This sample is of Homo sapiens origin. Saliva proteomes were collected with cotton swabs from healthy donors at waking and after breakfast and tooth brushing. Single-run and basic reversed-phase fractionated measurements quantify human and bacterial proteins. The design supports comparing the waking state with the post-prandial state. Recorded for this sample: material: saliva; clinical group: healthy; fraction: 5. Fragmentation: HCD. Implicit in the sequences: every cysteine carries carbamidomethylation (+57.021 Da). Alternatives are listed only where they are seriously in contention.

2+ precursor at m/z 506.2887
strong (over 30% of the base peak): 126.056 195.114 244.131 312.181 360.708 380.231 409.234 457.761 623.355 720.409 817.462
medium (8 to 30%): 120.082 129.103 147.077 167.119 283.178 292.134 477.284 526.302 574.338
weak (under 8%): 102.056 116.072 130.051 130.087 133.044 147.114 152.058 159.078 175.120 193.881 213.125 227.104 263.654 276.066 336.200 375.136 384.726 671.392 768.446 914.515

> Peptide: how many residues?
Number of residues: 10.

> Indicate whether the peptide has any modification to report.
None to report.

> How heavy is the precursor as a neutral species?
By the relation M = (m/z − 1.00728) × 2, M is 1010.563 Da.

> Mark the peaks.
129.103 is y1-H2O, 130.087 is y1-NH3, 147.114 is y1, 167.119 is a2, 195.114 is b2, 263.654 is y5++, 312.181 is y6++, 360.708 is y7++, 409.234 is y8++, 457.761 is y9++, 526.302 is y5, 623.355 is y6, 720.409 is y7, 817.462 is y8, 914.515 is y9

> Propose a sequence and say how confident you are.
PPPPPGQPPK
Confidence: very strong, 99%
Could also be: none found